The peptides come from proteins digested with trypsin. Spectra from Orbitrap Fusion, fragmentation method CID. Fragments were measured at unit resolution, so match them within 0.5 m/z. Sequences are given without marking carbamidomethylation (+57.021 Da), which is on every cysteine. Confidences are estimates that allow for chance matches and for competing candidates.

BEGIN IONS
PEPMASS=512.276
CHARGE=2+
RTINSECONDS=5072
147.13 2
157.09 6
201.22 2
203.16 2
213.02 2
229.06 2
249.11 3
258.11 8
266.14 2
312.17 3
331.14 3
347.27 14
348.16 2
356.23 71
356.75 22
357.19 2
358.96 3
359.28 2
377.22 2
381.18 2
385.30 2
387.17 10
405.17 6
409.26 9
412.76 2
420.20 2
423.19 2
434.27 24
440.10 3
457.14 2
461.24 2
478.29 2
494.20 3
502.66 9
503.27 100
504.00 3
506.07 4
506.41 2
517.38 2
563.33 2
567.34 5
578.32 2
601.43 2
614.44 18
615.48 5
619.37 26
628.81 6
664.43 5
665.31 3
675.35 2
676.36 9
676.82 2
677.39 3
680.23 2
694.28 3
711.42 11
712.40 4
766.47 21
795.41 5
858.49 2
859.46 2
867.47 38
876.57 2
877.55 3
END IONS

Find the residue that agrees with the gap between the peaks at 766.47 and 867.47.
Measured gap 101.00 versus residue mass 101.05: a match to threonine (T).

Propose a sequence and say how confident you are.
GVTFPVFEK
ID confidence: 98%

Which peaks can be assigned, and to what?
* 147.13 = y1
* 157.09 = b2
* 258.11 = b3
* 377.22 = a4
* 387.17 = b4-18
* 423.19 = y3
* 434.27 = y7^2+
* 503.27 = p-18^2+
* 619.37 = y5
* 766.47 = y6
* 859.46 = b8-18
* 867.47 = y7
* 877.55 = b8

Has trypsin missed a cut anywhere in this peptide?
Missed sites: 0.

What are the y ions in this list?
y1, y3, y5, y6 and y7.